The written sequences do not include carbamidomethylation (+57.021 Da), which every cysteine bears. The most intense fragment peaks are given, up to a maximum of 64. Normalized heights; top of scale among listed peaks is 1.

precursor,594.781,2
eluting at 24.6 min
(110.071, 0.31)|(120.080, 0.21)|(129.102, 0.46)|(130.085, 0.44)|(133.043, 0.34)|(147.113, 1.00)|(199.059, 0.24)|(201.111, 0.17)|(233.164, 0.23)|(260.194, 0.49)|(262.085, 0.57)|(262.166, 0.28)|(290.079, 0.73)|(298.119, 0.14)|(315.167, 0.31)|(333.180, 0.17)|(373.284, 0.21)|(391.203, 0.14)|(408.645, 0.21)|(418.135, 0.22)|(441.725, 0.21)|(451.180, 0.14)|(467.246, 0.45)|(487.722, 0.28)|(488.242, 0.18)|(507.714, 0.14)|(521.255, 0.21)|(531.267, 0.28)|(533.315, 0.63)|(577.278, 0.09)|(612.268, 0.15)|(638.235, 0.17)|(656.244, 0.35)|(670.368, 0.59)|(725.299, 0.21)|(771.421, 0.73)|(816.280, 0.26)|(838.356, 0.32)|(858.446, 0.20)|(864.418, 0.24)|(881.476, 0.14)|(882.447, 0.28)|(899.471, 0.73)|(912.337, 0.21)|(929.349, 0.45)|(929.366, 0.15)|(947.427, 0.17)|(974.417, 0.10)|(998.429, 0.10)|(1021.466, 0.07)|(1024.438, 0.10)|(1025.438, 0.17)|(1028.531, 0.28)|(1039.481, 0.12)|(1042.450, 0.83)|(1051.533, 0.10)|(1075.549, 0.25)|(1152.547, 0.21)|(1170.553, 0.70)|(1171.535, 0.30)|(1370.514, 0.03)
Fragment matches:
y(1) 147.113
y(2) 260.194
y(3) 373.284
y(4) 533.315
y(5) 670.368
y(6) 771.421
y(7) 899.471
y(8) 1028.531
b(2) 290.079
b(3) 418.135
b(5) 656.244
b(6) 816.280
b(6)++ 408.645
b(7) 929.366
b(8) 1042.450
y(1)-H2O 129.102
y(1)-NH3 130.085
y(7)-H2O 881.476
y(7)-NH3 882.447
y(7)-NH3++ 441.725
b(5)-H2O 638.235
b(7)-NH3 912.337
b(8)-H2O 1024.438
b(8)-NH3 1025.438
a(1) 133.043
a(2) 262.085
immonium H 110.071
Proposed peptide: CEQTHCIIK (firm, 99%)
Mods: only the fixed ones
Elemental formula: C48H81N15O16S2
Explained intensity: 59%
Bonds covered: 8 of 8
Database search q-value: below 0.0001
From protein: Mucin-2 (MUC2, Q02817)
Location: 5100-5108
Precursor neutral mass: 1187.547 Da
Residues whose order the peaks leave open: none

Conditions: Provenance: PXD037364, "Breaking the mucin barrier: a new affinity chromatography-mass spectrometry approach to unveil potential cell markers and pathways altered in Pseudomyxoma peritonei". The study covers Homo sapiens and Trypanosoma cruzi cruzi. Mucin homogenised, Con A then albumin/IgG depletion columns, acetone precipitation, EasyPep trypsin digestion; nanoLC on TripleTOF 6600+, pooled DDA runs for spectral library, samples by SWATH DIA. The peptides come from proteins digested with trypsin. Which instrument? TripleTOF 6600.